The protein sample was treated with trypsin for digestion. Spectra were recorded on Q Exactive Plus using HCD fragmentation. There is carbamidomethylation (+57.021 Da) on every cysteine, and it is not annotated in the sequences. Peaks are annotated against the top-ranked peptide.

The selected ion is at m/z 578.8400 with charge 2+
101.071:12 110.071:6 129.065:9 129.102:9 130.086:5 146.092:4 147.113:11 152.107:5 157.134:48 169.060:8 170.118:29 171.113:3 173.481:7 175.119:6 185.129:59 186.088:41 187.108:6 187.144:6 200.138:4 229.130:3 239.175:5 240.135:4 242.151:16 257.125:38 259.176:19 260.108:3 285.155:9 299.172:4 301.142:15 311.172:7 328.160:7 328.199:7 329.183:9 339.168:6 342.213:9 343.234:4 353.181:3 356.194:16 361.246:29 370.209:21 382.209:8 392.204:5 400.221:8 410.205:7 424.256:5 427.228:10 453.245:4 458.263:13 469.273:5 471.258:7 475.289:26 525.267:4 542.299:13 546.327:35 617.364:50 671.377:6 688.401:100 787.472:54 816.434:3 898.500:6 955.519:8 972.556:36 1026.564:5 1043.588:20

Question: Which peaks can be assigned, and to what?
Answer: imm Q at 101.07; AG internal at 129.07; y(1)-H2O at 129.10; y(1)-NH3 at 130.09; y(1) at 147.11; a(2) at 157.13; VA internal at 171.11; b(2) at 185.13; GQ internal at 186.09; b(3) at 242.15; AGQ internal at 257.13; GQV internal at 285.16; QVA internal at 299.17; AAAN internal at 328.16; NK(+86.04) internal at 329.18; a(4) at 342.21; y(2)-H2O at 343.23; b(4)-NH3 at 353.18; AGQV internal at 356.19; y(2) at 361.25; b(4) at 370.21; ANK(+86.04) internal at 400.22; AANK(+86.04) internal at 471.26; y(3) at 475.29; y(4) at 546.33; y(5) at 617.36; y(6)-NH3 at 671.38; y(6) at 688.40; y(7) at 787.47; y(8)-NH3 at 898.50; y(9)-NH3 at 955.52; y(9) at 972.56; y(10)-NH3 at 1026.56; y(10) at 1043.59

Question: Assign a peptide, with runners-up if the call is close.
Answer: IAGQVAAANK(+86.04)K 0.90

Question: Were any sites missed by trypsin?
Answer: There are none.

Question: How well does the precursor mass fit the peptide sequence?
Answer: The calculated m/z comes out at 578.8379, for an error of +3.7 ppm.